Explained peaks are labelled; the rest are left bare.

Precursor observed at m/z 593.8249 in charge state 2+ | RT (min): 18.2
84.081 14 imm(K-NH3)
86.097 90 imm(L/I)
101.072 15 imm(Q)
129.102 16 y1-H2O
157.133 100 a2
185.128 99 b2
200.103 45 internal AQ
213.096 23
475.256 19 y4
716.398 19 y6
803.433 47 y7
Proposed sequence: ALAQSLQAQEK (probable)
Modified residues: none; Explained intensity: 95%; Bond coverage: 4 of 10; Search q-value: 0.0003; Measured neutral mass: 1185.635 Da

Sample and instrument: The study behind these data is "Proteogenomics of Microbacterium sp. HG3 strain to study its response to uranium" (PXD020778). Sample species: Microbacterium sp. Sample details: strain: HG3. The digest was prepared with trypsin. The data come from Q Exactive HF.